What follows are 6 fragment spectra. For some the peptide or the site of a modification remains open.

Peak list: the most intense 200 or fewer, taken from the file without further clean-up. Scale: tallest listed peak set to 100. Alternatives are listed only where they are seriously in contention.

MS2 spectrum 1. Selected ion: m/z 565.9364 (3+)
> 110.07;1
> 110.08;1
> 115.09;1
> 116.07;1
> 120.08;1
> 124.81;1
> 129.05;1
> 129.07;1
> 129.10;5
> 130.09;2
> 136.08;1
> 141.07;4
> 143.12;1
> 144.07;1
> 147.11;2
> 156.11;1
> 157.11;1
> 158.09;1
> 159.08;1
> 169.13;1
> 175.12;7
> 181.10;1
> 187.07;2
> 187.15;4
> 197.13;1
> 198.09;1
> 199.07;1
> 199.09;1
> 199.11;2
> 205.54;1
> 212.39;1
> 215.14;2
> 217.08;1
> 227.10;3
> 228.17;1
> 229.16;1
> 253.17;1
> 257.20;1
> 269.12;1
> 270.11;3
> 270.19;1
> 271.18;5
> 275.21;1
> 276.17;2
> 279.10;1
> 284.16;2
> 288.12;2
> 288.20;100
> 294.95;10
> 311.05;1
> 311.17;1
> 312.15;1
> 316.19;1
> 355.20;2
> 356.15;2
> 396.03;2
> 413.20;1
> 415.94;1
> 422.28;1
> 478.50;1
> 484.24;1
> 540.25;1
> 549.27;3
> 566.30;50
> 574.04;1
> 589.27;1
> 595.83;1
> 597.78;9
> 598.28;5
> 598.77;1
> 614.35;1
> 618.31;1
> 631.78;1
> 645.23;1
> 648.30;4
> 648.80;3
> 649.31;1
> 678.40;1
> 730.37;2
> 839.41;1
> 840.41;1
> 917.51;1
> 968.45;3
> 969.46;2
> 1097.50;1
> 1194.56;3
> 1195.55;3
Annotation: y1 147.11, y2 275.21, y3 422.28, y6 839.41, y7 968.45, y8 1097.50, y9 1194.56, y9^2 597.78, y10^2 648.30, b2 187.07, b3 288.12, y1-18 129.10, y1-17 130.09, y2-18 257.20, y8-18^2 540.25, y9-17^2 589.27, b3-18 270.11, b5-18 484.24, a2 159.08, imm F 120.08, y9^2+i 598.28, y10^2+i 648.80, y7+i 969.46, y9+i 1195.55
Top candidate: ADTLTPEEC[+57.0215]Q[+0.9840]QFKK
Certainty: possible
Other contenders: ADTLTPEEC[+57.0215]QQ[+0.9840]FKK [possible]

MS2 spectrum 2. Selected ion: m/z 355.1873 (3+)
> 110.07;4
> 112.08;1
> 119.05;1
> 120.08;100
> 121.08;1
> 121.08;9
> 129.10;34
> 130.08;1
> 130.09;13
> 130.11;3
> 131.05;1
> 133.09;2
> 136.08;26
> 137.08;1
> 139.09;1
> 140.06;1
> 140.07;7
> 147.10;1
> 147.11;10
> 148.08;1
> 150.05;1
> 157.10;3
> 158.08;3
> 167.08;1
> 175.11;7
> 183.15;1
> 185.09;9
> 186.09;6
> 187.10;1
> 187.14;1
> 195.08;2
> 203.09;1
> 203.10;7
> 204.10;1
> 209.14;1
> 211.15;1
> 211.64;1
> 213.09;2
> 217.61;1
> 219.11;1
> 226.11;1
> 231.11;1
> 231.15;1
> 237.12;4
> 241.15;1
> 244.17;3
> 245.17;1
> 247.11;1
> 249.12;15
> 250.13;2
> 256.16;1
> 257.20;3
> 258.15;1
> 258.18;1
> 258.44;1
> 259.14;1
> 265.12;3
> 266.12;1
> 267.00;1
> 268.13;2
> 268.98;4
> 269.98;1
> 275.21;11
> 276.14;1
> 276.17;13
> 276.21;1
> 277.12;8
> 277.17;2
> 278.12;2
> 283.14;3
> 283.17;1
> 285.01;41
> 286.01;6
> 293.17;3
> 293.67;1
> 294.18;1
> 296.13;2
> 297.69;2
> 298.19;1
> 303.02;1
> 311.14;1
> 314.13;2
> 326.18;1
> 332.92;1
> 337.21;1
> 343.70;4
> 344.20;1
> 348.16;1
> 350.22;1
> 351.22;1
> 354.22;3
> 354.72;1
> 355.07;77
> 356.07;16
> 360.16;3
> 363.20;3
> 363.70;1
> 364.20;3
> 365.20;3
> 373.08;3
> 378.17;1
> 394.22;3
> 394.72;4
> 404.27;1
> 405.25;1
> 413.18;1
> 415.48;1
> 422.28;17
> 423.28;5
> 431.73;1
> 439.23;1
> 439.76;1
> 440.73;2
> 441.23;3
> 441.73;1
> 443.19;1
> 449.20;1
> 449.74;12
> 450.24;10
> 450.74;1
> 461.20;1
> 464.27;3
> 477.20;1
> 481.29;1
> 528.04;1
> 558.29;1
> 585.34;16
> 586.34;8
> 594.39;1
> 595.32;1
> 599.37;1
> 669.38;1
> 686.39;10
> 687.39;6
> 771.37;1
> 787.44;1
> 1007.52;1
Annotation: y1 147.11, y2 275.21, y3 422.28, y3^2 211.64, y4 585.34, y4^2 293.17, y5 686.39, y5^2 343.70, y6 787.44, y6^2 394.22, b2 277.12, b3 378.17, y1-18 129.10, y1-17 130.09, y2-18 257.20, y2-17 258.18, y3-18 404.27, y3-17 405.25, y7-18^2 449.74, b3-18 360.16, b4-18 461.20, a2 249.12, int. TT-28 175.11, int. TT-18 185.09, int. TT 203.10, int. TY-28 237.12, int. TY-18 247.11, int. TY 265.12, int. FK 276.17, int. YF-28 283.14, int. YF 311.14, int. YFK 439.23, imm F 120.08, imm Y 136.08, imm F+i 121.08, y1-18+i 130.11, imm Y+i 137.08, a2+i 250.13, int. TY+i 266.12, y2+i 276.21, int. FK+i 277.17, y4^2+i 293.67, y5^2+i 344.20, y3+i 423.28, y7-18^2+i 450.24, y7-18^2+2i 450.74, y4+i 586.34, y5+i 687.39
Top candidate: FETTYFKK
Certainty: confident
Molecular formula: C52H74N10O14

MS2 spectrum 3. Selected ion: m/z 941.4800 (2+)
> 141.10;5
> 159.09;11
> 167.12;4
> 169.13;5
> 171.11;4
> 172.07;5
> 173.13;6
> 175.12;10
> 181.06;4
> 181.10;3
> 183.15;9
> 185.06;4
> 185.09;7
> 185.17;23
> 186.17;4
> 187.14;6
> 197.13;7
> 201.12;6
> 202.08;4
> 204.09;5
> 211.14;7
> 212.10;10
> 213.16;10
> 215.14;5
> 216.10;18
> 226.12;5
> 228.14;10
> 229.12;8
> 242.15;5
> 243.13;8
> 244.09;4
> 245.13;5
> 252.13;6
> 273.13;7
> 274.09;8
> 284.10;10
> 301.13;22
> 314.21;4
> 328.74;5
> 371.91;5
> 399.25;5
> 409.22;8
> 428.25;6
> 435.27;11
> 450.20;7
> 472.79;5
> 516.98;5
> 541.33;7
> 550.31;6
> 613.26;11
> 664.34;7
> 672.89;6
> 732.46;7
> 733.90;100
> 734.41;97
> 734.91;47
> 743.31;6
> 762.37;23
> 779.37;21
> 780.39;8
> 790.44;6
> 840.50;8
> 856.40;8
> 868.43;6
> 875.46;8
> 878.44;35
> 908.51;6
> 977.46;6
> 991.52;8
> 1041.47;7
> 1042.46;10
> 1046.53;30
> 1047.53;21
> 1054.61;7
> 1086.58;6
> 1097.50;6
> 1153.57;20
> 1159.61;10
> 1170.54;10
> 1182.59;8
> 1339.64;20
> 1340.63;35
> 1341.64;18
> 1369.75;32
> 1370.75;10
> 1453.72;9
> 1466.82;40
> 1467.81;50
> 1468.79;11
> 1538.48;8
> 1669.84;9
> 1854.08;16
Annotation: y1 175.12, y3 435.27, y6 762.37, y7 875.46, y9 1046.53, y10 1159.61, y12 1369.75, y13 1466.82, y13^2 733.90, b2 301.13, b2-17 284.10, a2 273.13, imm W 159.09, y13^2+i 734.41, y13^2+2i 734.91, y9+i 1047.53, y12+i 1370.75
Top candidate: NWN[+0.9840]PPLLGNLPDDFLR
Certainty: probable
Molecular formula: C87H128N22O25

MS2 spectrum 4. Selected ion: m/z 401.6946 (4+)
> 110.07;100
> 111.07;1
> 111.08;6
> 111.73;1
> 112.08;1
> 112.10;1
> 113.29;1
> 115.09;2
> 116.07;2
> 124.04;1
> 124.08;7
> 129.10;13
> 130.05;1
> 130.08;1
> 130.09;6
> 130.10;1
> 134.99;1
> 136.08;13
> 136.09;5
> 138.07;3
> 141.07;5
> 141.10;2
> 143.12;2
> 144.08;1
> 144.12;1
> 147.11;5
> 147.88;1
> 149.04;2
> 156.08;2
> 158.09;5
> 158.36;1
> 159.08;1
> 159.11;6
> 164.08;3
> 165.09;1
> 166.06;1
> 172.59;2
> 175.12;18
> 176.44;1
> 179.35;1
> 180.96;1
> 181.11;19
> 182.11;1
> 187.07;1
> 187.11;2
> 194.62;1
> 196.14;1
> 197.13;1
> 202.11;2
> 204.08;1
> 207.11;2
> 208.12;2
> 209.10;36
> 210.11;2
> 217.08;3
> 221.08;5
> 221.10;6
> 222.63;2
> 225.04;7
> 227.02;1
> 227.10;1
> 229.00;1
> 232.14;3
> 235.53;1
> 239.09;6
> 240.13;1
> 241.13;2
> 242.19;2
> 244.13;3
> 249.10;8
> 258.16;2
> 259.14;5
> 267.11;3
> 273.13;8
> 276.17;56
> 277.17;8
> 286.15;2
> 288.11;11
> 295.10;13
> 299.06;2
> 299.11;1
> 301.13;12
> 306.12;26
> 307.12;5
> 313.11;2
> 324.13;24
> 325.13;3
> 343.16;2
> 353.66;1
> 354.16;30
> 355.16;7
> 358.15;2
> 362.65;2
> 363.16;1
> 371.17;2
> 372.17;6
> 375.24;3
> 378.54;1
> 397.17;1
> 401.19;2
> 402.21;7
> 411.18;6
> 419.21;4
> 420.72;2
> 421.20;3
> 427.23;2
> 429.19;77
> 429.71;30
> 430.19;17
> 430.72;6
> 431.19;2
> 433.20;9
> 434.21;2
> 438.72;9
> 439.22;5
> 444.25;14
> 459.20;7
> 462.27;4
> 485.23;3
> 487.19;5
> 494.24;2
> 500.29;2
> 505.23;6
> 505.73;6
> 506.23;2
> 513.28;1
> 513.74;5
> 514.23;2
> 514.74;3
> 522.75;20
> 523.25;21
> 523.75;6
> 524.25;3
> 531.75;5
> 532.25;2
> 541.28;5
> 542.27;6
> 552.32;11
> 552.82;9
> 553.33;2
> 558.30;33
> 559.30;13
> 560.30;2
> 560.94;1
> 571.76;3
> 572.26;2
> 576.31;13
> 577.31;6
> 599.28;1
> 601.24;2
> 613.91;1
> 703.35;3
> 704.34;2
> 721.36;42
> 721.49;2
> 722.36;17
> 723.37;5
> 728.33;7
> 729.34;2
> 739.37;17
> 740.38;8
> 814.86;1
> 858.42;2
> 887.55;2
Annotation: y1 175.12, y2 276.17, y3 375.24, y4 462.27, y5 576.31, y6 739.37, y7^2 438.72, y9^2 531.75, b2 209.10, b3 372.17, b4 429.19, b5 542.27, b7 728.33, b8^2 433.20, b9^2 514.74, b10^2 571.76, y1-17 158.09, y2-18 258.16, y2-17 259.14, y4-18 444.25, y4-18^2 222.63, y5-18 558.30, y6-18 721.36, y7-18 858.42, y7-18^2 429.71, y8-18^2 494.24, y9-18^2 522.75, b3-18 354.16, b4-18 411.18, b9-18^2 505.73, a2 181.11, a4 401.19, int. GE-28 159.08, int. SV-28 159.11, int. GE 187.07, int. SV 187.11, int. EH-18 249.10, int. EH 267.11, int. HY-28 273.13, int. HY 301.13, int. GEH-18 306.12, int. GEH 324.13, int. GEHY 487.19, imm H 110.07, imm Y 136.08, imm H+i 111.08, a2+i 182.11, b2+i 210.11, y2+i 277.17, int. GEH-18+i 307.12, int. GEH+i 325.13, b3-18+i 355.16, b4+i 430.19, y7^2+i 439.22, b9-18^2+i 506.23, y9-18^2+i 523.25, y9-18^2+2i 523.75, y9-18^2+3i 524.25, y9^2+i 532.25, y5-18+i 559.30, y5-18+2i 560.30, b10^2+i 572.26, y5+i 577.31, y6-18+i 722.36, y6-18+2i 723.37, b7+i 729.34, y6+i 740.38
Top candidate: HAYGLGEHYNSVTR
Certainty: confident
Molecular formula: C70H102N22O22

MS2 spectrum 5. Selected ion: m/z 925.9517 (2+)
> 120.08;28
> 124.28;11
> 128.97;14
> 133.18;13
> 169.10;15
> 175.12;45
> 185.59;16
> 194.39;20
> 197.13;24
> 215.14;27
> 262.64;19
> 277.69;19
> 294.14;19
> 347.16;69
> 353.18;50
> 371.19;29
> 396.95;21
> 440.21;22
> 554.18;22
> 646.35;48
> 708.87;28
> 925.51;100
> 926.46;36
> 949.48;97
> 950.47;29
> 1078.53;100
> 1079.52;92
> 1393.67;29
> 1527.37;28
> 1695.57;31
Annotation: y1 175.12, y3 347.16, y6 646.35, y9 949.48, y10 1078.53, b3 371.19, b3-18 353.18, b4-18 440.21, a2 215.14
Top candidate: EIQSSNLETAMSVIGDR selected as M+1
Certainty: likely
Other contenders: EIQSSN[+0.9840]LETAMSVIGDR [unlikely]

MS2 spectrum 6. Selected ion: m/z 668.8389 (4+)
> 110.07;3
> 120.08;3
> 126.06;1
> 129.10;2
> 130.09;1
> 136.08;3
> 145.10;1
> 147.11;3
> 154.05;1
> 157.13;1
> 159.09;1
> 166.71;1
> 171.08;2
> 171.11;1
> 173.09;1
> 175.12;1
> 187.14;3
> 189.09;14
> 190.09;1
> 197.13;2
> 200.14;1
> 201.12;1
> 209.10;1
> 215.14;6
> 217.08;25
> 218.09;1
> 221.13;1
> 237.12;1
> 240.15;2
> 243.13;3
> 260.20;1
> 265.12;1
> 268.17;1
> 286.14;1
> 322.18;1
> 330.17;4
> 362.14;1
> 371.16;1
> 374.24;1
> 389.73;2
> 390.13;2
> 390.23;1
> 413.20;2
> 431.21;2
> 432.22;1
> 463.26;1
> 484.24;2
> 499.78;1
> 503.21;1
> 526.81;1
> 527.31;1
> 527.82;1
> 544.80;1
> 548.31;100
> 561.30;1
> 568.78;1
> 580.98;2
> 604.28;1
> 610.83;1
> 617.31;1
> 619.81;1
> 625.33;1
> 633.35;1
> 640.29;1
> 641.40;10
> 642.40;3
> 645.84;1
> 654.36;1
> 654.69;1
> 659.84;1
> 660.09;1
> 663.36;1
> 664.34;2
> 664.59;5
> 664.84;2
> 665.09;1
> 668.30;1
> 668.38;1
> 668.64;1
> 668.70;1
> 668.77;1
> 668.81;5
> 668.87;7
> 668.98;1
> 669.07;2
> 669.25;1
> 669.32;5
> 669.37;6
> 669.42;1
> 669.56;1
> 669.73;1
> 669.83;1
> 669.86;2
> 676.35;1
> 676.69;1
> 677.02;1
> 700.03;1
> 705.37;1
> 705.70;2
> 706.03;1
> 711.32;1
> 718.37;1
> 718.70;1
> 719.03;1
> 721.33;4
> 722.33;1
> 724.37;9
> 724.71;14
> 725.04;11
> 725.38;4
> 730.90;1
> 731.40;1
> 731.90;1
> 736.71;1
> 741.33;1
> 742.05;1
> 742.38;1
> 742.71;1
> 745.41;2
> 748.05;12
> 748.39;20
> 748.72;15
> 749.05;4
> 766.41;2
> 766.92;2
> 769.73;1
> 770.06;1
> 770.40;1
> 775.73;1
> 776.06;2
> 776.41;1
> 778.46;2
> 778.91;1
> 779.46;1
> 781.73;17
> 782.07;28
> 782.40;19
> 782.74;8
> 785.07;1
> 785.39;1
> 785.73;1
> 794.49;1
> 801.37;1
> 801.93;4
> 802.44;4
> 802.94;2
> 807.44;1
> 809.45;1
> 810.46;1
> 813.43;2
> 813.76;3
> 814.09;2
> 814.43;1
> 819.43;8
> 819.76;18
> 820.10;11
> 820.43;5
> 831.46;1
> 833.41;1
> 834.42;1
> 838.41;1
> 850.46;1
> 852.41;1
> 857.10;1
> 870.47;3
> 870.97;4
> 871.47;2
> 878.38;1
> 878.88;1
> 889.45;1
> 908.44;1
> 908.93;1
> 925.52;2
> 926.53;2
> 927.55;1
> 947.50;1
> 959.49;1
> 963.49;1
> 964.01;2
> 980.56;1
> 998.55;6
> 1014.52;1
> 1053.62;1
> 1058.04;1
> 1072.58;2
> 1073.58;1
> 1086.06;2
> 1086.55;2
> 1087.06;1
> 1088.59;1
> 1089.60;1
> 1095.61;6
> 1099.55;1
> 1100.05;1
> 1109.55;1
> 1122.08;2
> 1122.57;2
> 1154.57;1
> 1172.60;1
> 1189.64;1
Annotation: y1 147.11, y2 260.20, y3 374.24, y6 641.40, y7 778.46, y7^2 389.73, y8 925.52, y8^2 463.26, y9 1088.59, y9^2 544.80, y10 1189.64, y11^2 645.84, y13^2 730.90, y14^2 766.41, y15^2 801.93, y16^2 870.47, y18^3 676.35, y19^3 705.37, y20^2 1086.06, y20^3 724.37, y21^3 748.05, y22^3 781.73, y23^3 819.43, b2 217.08, b3 330.17, b4 431.21, y1-18 129.10, y1-17 130.09, y5-17 527.31, b4-18 413.20, b5-18 484.24, a2 189.09, precursor-18^4 664.34, precursor-17^4 664.59, int. PGI 268.17, imm H 110.07, imm F 120.08, imm Y 136.08, imm W 159.09, a2+i 190.09, b2+i 218.09, y7^2+i 390.23, b4+i 432.22, y6+i 642.40, precursor-17^4+i 664.84, precursor-17^4+2i 665.09, y18^3+i 676.69, y18^3+2i 677.02, y19^3+i 705.70, y19^3+2i 706.03, y20^3+i 724.71, y20^3+2i 725.04, y20^3+3i 725.38, y13^2+i 731.40, y13^2+2i 731.90, y21^3+i 748.39, y21^3+2i 748.72, y21^3+3i 749.05, y14^2+i 766.92, y7+i 779.46, y22^3+i 782.07, y22^3+2i 782.40, y22^3+3i 782.74, y15^2+i 802.44, y15^2+2i 802.94, y23^3+i 819.76, y23^3+2i 820.10, y23^3+3i 820.43, y16^2+i 870.97, y16^2+2i 871.47, y8+i 926.53, y20^2+i 1086.55, y20^2+2i 1087.06, y9+i 1089.60
Top candidate: SELTAGSTWHAAGLTTYFHPGINLK
Certainty: confident
Molecular formula: C122H182N32O36

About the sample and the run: The origin of the sample is Homo sapiens. The peptides result from digestion with trypsin. Precursor fragmentation: HCD.